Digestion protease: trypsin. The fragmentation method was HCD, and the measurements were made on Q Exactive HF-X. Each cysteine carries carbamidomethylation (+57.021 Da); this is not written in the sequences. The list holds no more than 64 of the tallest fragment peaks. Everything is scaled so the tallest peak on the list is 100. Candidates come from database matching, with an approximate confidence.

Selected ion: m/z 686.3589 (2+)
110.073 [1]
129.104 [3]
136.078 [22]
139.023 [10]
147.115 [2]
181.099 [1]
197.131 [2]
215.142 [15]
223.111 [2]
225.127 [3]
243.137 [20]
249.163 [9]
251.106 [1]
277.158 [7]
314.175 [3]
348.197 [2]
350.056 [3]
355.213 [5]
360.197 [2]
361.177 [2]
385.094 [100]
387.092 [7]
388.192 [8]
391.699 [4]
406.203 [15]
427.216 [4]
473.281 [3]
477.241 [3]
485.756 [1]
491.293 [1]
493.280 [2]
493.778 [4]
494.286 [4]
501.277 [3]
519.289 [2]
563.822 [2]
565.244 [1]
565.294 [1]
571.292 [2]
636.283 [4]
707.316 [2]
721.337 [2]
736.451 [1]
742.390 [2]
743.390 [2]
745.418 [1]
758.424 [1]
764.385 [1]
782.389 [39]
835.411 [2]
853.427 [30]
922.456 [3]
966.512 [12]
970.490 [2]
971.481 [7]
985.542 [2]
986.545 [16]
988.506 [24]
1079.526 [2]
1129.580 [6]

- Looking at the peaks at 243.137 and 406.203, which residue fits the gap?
  Peak-to-peak difference 163.066; matches tyrosine (Y), residue mass 163.063.

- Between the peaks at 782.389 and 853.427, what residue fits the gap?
  The step is 71.038; alanine (A) has residue mass 71.037 and matches it.

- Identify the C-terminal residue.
  Lysine (K).

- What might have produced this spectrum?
  ELYIAPNSEHAK
Confidence in the match: very high, 99%

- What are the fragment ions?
  m/z 147.115: y1
m/z 355.213: y3
m/z 571.292: y5
m/z 782.389: y7
m/z 391.699: y7^2
m/z 853.427: y8
m/z 427.216: y8^2
m/z 966.512: y9
m/z 1129.580: y10
m/z 565.294: y10^2
m/z 243.137: b2
m/z 406.203: b3
m/z 519.289: b4
m/z 129.104: y1-H2O
m/z 764.385: y7-H2O
m/z 835.411: y8-H2O
m/z 225.127: b2-H2O
m/z 388.192: b3-H2O
m/z 501.277: b4-H2O
m/z 215.142: a2
m/z 491.293: a4
m/z 249.163: int LY-CO
m/z 277.158: int LY
m/z 348.197: int YIA
m/z 565.244: int PNSEH
m/z 636.283: int PNSEHA
m/z 110.073: imm H
m/z 136.078: imm Y

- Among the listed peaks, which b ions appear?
  b2, b3 and b4.

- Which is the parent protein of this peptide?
  Alpha/beta hydrolase (RAK27_16000, A0AAW9K2T4, Carnobacterium maltaromaticum), residues 278 to 289.

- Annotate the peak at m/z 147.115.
  The identity of the m/z 147.115 peak is y1: the last residue (K), charge 1+.